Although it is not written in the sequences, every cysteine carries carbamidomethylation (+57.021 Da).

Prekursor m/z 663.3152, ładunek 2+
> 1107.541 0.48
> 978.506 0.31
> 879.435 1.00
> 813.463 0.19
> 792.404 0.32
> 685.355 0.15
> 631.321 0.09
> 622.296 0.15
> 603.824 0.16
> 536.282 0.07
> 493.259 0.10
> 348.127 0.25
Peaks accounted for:
y(4) 493.259
y(5) +E 622.296
y(7) +GI 792.404
y(8) +S 879.435
y(9) +V 978.506
y(10) +E 1107.541
b(3) +AM[+15.9949]E 348.127
Possible identities:
1. AM[+15.9949]EVSGIEGNFR (0.99)
Modified residues: oxidation on M2
Chemical formula: C55H88N16O20S
Monoisotopic mass: 1324.6082 Da
Explained intensity: 80%
Bonds covered: 6 of 11
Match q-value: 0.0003
Observed mass: 1324.616 Da
Order not shown by the fragments: A1-M2, G6-I7, G9-R12

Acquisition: Taxonomy: Arabidopsis thaliana. The study asks how loss of ABC1 atypical kinases changes the protein composition of chloroplast plastoglobules and thylakoids in Arabidopsis. Wild type and null mutants abc1k1, abc1k3 and abc1k6 were grown on soil, and plastoglobule and thylakoid proteins were separated on two gels (biological replicates). Each lane was cut into gel slices and analysed by label-free LC-MS/MS. Sample details: strain: Col-0; time: 2.5 weeks growth; medium: soil, 16 hour photoperiod. The sample was digested using trypsin. MS/MS acquired on Q Exactive.